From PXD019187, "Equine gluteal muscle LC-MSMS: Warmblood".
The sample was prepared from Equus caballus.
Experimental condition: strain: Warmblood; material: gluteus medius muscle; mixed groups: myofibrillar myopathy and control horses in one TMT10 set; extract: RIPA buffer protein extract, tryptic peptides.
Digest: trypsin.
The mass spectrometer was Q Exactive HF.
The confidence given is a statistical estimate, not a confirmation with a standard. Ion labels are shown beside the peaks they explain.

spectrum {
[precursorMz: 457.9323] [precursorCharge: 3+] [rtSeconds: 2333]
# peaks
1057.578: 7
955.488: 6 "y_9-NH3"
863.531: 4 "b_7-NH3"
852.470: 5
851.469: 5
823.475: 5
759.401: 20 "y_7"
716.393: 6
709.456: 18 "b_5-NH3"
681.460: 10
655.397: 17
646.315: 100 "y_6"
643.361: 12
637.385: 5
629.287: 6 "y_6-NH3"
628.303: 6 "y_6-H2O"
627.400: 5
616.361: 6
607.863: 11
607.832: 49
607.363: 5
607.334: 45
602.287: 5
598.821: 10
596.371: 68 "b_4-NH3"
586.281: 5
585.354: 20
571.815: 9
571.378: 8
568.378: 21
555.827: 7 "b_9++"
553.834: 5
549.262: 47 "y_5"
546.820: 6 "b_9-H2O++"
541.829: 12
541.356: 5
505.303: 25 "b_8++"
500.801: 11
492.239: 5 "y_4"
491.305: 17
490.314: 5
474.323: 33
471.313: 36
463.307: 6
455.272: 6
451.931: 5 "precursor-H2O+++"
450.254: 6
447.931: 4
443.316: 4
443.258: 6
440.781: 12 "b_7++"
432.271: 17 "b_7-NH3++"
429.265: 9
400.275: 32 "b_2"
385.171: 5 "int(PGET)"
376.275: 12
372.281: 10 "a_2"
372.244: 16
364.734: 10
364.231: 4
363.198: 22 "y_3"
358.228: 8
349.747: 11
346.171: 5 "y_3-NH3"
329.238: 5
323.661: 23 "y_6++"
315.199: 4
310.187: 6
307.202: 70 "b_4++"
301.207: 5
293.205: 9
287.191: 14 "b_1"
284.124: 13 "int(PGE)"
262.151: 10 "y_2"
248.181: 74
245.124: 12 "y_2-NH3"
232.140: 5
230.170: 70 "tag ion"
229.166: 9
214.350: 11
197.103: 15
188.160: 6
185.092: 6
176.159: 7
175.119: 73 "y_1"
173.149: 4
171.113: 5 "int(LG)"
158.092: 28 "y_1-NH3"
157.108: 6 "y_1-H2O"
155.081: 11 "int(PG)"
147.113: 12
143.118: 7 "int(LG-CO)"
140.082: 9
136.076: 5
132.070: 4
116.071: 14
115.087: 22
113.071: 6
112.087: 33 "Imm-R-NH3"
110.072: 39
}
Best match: (+229.16)-GLGRLPGETSR
Certainty: confident
Alternative assignments: none
PTMs: a TMT 6/10/11-plex tag on the N-terminus
Molecular formula: C55[13C]4H103N18[15N]O18
Mass error: -6.0 ppm
Backbone bonds with an ion: 9 of 10
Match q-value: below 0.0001